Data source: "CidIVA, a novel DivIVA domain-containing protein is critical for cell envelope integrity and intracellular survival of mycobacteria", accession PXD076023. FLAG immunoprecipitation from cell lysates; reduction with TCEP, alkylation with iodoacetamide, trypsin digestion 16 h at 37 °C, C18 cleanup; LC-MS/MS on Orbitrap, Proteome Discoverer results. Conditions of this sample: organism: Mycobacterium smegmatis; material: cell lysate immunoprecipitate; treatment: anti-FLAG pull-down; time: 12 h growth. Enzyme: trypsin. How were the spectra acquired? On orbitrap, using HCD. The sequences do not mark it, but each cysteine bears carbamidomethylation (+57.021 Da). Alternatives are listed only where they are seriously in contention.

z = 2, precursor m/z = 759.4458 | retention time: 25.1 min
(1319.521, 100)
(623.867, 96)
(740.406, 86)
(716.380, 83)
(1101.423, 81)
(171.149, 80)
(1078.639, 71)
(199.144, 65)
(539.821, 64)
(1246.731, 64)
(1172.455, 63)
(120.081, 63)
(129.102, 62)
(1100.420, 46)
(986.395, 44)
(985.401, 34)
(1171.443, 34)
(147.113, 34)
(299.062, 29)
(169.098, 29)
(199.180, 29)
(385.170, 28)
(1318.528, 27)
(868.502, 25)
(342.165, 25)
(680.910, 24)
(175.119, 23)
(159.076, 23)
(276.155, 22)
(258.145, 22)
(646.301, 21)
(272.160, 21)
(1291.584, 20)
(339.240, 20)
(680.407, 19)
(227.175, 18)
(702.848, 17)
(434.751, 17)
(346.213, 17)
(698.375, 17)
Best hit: SALPAPIKPTAAPQR
Est. probability: 0.90
Runners-up: none close
Formula: C68H116N20O19
Intensity explained: 33%
Order taken from the database: S1-A2, P4-A5, P6-I7, P9-Q14
Peak identities: 623.867 -> y12++; 740.406 -> y7; 1078.639 -> y10; 539.821 -> y10++; 1246.731 -> y12; 868.502 -> y8; 680.910 -> y13++ M+1; 175.119 -> y1; 159.076 -> b2; 272.160 -> b3; 339.240 -> internal PIK; 680.407 -> y13++; 434.751 -> y8++